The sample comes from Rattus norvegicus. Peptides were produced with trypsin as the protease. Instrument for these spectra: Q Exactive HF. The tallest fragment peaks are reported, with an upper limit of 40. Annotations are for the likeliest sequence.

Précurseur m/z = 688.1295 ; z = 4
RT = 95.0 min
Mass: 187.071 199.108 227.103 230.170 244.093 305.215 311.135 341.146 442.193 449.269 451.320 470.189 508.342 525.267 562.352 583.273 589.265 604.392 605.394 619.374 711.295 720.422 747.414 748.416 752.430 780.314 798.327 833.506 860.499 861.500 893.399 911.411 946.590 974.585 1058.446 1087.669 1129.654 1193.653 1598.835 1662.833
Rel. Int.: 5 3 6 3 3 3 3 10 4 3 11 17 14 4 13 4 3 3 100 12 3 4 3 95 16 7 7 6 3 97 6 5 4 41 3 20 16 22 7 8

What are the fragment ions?
- 451.320: y1 +K[TMTpro]
- 508.342: y2 +G
- 605.394: y3 +P
- 752.430: y4 +M[Oxidation]
- 1193.653: y9
- 1662.833: y13
- 449.269: b2 +[TMTpro]-SG
- 562.352: b3 +L
- 619.374: b4 +G
- 748.416: b5 +E
- 861.500: b6 +L
- 974.585: b7 +I
- 1087.669: b8 +L
- 1129.654: y9-CH4SO
- 1598.835: y13-CH4SO
- 720.422: a5
- 833.506: a6
- 946.590: a7
- 187.071: internal GE
- 199.108: internal PE-CO
- 227.103: internal PE
- 244.093: internal EN
- 341.146: internal PEN
- 470.189: internal PENE
- 589.265: internal PGSSIM[Oxidation]
- 305.215: tag ion

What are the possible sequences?
1. [TMTpro]-SGLGELILPENEPGSSIM[Oxidation]PGK[TMTpro] | very high